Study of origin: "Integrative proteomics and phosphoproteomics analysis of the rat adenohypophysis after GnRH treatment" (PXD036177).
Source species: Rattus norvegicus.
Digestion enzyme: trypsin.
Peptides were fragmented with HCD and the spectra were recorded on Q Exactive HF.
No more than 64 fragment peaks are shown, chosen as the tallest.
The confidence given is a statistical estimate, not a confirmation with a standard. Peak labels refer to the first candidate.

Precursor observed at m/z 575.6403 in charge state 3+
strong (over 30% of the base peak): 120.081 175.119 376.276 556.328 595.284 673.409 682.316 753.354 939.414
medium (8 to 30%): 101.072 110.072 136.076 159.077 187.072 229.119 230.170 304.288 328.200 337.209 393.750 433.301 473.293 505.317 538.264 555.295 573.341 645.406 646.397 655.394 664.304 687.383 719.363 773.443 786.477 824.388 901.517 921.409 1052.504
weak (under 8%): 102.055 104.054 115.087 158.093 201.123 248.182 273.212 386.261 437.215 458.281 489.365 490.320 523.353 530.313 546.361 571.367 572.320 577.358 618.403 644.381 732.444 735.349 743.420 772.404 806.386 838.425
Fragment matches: 175.119 y1+ +R, 437.215 y3+ +FD, 538.264 y4+ +T, 595.284 y5+ +G, 682.316 y6+ +S, 753.354 y7+ +A, 824.388 y8+ +A, 939.414 y9+ +D, 1052.504 y10+ +I, 386.261 b2+ +[+229.1629]-GV, 473.293 b3+ +S, 673.409 b5+ +TV, 901.517 b7+ +ID, 158.093 y1-NH3+, 664.304 y6-H2O+, 735.349 y7-H2O+, 806.386 y8-H2O+, 921.409 y9-H2O+, 556.328 b4-H2O+, 655.394 b5-H2O+, 159.077 AS internal, 187.072 DA internal, 201.123 TV internal, 229.119 ID internal, 120.081 immonium F, 230.170 intact tag
Best hit: [+229.1629]-GVSTVIDAASGTFDR
P(correct): 0.99
Alternative assignments: none
Modified residues: a TMT 6/10/11-plex tag on the N-terminus
Elemental formula: C71[13C]4H122N19[15N]O26
Matched intensity: 62%
Cleavages seen: 11 of 14
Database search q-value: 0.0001
Neutral mass: 1723.899 Da